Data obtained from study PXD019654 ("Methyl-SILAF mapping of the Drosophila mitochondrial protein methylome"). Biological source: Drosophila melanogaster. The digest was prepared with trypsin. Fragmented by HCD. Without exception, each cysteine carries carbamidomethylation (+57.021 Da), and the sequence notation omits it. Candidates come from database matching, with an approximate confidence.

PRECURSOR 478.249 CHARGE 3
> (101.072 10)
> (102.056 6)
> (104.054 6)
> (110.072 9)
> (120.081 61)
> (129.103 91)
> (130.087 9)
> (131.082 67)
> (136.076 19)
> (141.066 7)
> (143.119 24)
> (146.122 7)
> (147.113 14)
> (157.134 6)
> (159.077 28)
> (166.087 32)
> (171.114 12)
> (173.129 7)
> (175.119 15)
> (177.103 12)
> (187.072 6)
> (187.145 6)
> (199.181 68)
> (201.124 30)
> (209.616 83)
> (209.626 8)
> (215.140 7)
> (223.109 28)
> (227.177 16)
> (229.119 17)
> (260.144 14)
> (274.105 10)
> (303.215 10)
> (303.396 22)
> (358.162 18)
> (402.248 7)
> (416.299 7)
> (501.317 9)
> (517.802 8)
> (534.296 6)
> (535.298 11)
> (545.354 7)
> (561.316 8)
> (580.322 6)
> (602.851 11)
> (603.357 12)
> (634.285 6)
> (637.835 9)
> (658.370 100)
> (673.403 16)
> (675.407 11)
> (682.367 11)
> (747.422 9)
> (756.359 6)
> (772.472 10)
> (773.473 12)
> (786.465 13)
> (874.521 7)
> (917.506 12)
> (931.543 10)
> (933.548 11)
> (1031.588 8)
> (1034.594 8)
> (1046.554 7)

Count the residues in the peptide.
12 residues in total.

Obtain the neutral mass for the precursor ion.
Taking the proton mass 1.00728 off the m/z and then multiplying by 3 gives 1431.725 Da.

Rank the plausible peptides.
{"SADLEMKPSLWR": 0.99}

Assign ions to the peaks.
175.119 [y1], 561.316 [y4], 658.370 [y5], 786.465 [y6], 917.506 [y7], 1046.554 [y8], 580.322 [y9^2], 637.835 [y10^2], 159.077 [b2], 274.105 [b3], 141.066 [b2-H2O], 131.082 [a2], 358.162 [internal DLE], 102.056 [Imm-E], 104.054 [Imm-M]

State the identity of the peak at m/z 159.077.
The signal at m/z 159.077 corresponds to b2, namely the first 2 residues (SA), charge 1+.

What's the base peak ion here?
It is y5 at m/z 658.370: the last 5 residues (PSLWR), charge 1+.